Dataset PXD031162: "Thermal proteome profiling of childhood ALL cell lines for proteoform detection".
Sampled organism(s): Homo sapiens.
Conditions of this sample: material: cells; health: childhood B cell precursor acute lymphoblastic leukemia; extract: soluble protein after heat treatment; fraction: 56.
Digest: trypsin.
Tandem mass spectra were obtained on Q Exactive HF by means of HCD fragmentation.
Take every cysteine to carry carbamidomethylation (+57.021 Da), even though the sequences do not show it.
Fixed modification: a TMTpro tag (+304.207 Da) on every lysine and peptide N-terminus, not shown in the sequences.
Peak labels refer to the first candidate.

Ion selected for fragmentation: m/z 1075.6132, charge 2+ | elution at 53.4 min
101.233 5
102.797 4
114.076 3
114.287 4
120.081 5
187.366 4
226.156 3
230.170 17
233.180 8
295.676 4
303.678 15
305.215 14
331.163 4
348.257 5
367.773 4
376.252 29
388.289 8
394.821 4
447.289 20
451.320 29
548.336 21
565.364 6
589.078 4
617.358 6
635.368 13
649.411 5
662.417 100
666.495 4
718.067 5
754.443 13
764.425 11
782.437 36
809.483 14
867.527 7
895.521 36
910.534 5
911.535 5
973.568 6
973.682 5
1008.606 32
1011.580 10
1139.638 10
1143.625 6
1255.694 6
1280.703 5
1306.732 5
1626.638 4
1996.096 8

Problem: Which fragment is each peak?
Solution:
662.417: y3+
895.521: b6+
782.437: b5+
1008.606: b7+
451.320: y1+
376.252: b1+
548.336: b3+
447.289: b2+
809.483: y4+
305.215: cleaved tag
635.368: b4+
754.443: a5+
764.425: b5-H2O+
1011.580: y6+
1139.638: b8+
867.527: a6+
617.358: b4-H2O+
1255.694: y8+
565.364: y2+
911.535: y5+ 13C
910.534: y5+
120.081: imm F
348.257: a1+

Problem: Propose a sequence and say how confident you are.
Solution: {"AATSFILMTTFPNK": "99%"}

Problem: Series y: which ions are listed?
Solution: y1, y2, y3, y4, y5, y6 and y8.